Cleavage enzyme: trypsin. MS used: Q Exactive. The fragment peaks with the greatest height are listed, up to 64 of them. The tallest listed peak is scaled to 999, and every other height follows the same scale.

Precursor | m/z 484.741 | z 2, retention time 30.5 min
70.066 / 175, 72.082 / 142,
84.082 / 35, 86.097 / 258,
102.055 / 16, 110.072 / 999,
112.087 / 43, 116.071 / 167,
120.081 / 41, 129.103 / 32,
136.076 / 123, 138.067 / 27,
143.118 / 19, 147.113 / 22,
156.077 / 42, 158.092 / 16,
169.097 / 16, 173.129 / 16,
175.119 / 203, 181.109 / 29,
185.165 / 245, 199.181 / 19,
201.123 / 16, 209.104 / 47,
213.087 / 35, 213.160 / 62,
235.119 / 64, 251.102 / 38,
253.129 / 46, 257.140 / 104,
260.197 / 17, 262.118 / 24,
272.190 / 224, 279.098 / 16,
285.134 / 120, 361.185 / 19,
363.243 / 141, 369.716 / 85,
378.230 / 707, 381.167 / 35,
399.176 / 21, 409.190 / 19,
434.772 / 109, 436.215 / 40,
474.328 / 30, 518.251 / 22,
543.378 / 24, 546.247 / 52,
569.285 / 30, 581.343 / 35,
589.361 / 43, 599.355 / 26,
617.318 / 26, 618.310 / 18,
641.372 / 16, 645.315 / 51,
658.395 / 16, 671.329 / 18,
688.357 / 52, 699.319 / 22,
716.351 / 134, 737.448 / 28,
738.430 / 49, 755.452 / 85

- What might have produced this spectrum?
  * HFNFVAHP (near certain)

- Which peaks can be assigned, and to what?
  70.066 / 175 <immonium P>, 72.082 / 142 <immonium V>,
84.082 / 35 <none>, 86.097 / 258 <none>,
102.055 / 16 <none>, 110.072 / 999 <immonium H>,
112.087 / 43 <none>, 116.071 / 167 <y1>,
120.081 / 41 <immonium F>, 129.103 / 32 <none>,
136.076 / 123 <none>, 138.067 / 27 <none>,
143.118 / 19 <none>, 147.113 / 22 <none>,
156.077 / 42 <none>, 158.092 / 16 <none>,
169.097 / 16 <none>, 173.129 / 16 <none>,
175.119 / 203 <none>, 181.109 / 29 <none>,
185.165 / 245 <none>, 199.181 / 19 <none>,
201.123 / 16 <none>, 209.104 / 47 <none>,
213.087 / 35 <none>, 213.160 / 62 <none>,
235.119 / 64 <y2-H2O>, 251.102 / 38 <none>,
253.129 / 46 <y2>, 257.140 / 104 <a2>,
260.197 / 17 <none>, 262.118 / 24 <none>,
272.190 / 224 <none>, 279.098 / 16 <none>,
285.134 / 120 <b2>, 361.185 / 19 <internal NFV>,
363.243 / 141 <none>, 369.716 / 85 <none>,
378.230 / 707 <none>, 381.167 / 35 <b3-H2O>,
399.176 / 21 <b3>, 409.190 / 19 <internal FNF>,
434.772 / 109 <none>, 436.215 / 40 <none>,
474.328 / 30 <none>, 518.251 / 22 <a4>,
543.378 / 24 <none>, 546.247 / 52 <b4>,
569.285 / 30 <none>, 581.343 / 35 <none>,
589.361 / 43 <none>, 599.355 / 26 <none>,
617.318 / 26 <a5>, 618.310 / 18 <none>,
641.372 / 16 <none>, 645.315 / 51 <b5>,
658.395 / 16 <none>, 671.329 / 18 <none>,
688.357 / 52 <a6>, 699.319 / 22 <b6-NH3>,
716.351 / 134 <b6>, 737.448 / 28 <none>,
738.430 / 49 <none>, 755.452 / 85 <none>

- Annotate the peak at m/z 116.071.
  The signal at m/z 116.071 corresponds to y1, namely the last residue (P), charge 1+.

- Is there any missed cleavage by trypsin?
  Missed sites: 0.